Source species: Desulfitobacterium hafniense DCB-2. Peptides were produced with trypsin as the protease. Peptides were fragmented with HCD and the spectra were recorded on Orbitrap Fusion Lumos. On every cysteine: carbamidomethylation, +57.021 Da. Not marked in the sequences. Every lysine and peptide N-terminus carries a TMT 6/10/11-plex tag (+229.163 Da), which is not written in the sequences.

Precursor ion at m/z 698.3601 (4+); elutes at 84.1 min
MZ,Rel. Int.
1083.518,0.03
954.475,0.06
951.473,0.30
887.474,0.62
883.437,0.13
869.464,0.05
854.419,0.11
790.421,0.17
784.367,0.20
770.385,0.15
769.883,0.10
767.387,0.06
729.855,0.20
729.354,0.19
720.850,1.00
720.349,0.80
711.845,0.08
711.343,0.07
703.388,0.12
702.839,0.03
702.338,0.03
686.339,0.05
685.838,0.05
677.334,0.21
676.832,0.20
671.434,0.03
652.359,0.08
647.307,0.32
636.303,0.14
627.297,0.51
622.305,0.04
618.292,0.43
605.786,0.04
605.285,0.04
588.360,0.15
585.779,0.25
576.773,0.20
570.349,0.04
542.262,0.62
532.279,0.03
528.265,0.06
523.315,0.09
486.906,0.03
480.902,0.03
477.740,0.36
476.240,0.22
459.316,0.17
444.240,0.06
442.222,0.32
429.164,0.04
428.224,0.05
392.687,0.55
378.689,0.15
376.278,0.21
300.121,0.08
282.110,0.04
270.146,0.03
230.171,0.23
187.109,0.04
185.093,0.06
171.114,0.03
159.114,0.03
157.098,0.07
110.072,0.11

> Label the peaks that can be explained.
376.278 (y1 +K); 523.315 (y2 +M[+15.9949]); 652.359 (y3 +E); 767.387 (y4 +D); 854.419 (y5 +S); 951.473 (y6 +P); 476.240 (y6^2); 532.279 (b3 +CAA); 647.307 (b4 +D); 784.367 (b5 +H); 392.687 (b5^2); 883.437 (b6 +V); 442.222 (b6^2); 954.475 (b7 +A); 477.740 (b7^2); 1083.518 (b8 +E); 542.262 (b8^2); 585.779 (b9^2 +S); 636.303 (b10^2 +T); 685.838 (b11^2 +V); 729.354 (b12^2 +S); 459.316 (y2-CH4SO); 588.360 (y3-CH4SO); 703.388 (y4-CH4SO); 790.421 (y5-CH4SO); 887.474 (y6-CH4SO); 444.240 (y6-CH4SO^2); 576.773 (b9-H2O^2); 627.297 (b10-H2O^2); 676.832 (b11-H2O^2); 720.349 (b12-H2O^2); 769.883 (b13-H2O^2); 157.098 (internal PS-CO); 159.114 (internal VS-CO); 171.114 (internal VA); 185.093 (internal PS); 187.109 (internal VS); 282.110 (internal PSD-H2O); 300.121 (internal PSD); 429.164 (internal PSDE); 110.072 (imm(H)); 230.171 (cleaved tag); 677.334 (b11-H2O^2+i); 686.339 (b11^2+i); 720.850 (b12-H2O^2+i); 729.855 (b12^2+i); 770.385 (b13-H2O^2+i)

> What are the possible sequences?
CAADHVAESTVSVVALPSDEM[+15.9949]K, 0.99

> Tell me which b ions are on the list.
b3, b4, b5, b6, b7, b8, b9, b10, b11 and b12.

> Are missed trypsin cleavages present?
None present.

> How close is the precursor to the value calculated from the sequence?
Expected m/z 698.3568; deviation +4.7 ppm.

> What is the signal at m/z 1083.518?
The peak at m/z 1083.518 is b8: the first 8 residues (CAADHVAE), charge 1+.